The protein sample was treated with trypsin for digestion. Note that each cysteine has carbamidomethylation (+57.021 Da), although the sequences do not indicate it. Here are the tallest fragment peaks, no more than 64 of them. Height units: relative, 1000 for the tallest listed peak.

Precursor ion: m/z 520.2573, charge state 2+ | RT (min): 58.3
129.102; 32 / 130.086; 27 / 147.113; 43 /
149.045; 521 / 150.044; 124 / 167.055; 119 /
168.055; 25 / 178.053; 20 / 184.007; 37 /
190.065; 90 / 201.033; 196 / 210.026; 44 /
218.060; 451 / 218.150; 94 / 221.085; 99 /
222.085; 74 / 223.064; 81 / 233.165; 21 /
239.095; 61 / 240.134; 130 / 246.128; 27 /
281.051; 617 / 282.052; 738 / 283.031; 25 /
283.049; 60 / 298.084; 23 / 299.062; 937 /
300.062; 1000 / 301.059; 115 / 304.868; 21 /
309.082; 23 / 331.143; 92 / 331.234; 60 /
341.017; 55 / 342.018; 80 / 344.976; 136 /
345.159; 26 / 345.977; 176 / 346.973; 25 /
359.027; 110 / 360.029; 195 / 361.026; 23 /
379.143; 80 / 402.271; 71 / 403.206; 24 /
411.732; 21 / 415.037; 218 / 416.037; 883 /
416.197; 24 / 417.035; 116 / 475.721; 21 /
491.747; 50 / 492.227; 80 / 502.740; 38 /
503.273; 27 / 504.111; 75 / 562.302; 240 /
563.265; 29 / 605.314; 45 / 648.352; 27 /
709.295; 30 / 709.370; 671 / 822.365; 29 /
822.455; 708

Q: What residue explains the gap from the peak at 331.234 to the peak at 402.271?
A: Gap 71.037: alanine (A), residue mass 71.037.

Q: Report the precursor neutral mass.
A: 1038.500 Da [(m/z − 1.00728) × 2].

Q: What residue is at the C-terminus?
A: The residue is lysine (K).

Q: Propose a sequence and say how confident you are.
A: GCLFCAIAK
How sure: 99%

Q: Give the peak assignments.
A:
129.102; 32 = y1-H2O / 130.086; 27 = y1-NH3 / 147.113; 43 = y1 /
149.045; 521 = ? / 150.044; 124 = ? / 167.055; 119 = ? /
168.055; 25 = ? / 178.053; 20 = ? / 184.007; 37 = ? /
190.065; 90 = a2 / 201.033; 196 = ? / 210.026; 44 = ? /
218.060; 451 = b2 / 218.150; 94 = y2 / 221.085; 99 = ? /
222.085; 74 = ? / 223.064; 81 = ? / 233.165; 21 = ? /
239.095; 61 = ? / 240.134; 130 = ? / 246.128; 27 = ? /
281.051; 617 = ? / 282.052; 738 = ? / 283.031; 25 = ? /
283.049; 60 = ? / 298.084; 23 = ? / 299.062; 937 = ? /
300.062; 1000 = ? / 301.059; 115 = ? / 304.868; 21 = ? /
309.082; 23 = ? / 331.143; 92 = b3 / 331.234; 60 = y3 /
341.017; 55 = ? / 342.018; 80 = ? / 344.976; 136 = ? /
345.159; 26 = internal-CAI / 345.977; 176 = ? / 346.973; 25 = ? /
359.027; 110 = ? / 360.029; 195 = ? / 361.026; 23 = ? /
379.143; 80 = internal-FCA / 402.271; 71 = y4 / 403.206; 24 = ? /
411.732; 21 = y7++ / 415.037; 218 = ? / 416.037; 883 = ? /
416.197; 24 = internal-CAIA / 417.035; 116 = ? / 475.721; 21 = ? /
491.747; 50 = y8++ / 492.227; 80 = internal-LFCA / 502.740; 38 = ? /
503.273; 27 = ? / 504.111; 75 = ? / 562.302; 240 = y5 /
563.265; 29 = ? / 605.314; 45 = ? / 648.352; 27 = ? /
709.295; 30 = ? / 709.370; 671 = y6 / 822.365; 29 = b7 /
822.455; 708 = y7

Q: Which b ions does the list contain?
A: b2, b3 and b7.

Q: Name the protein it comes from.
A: HIT domain protein (cbdbA415, A0A916P3N2), residues 2 to 10.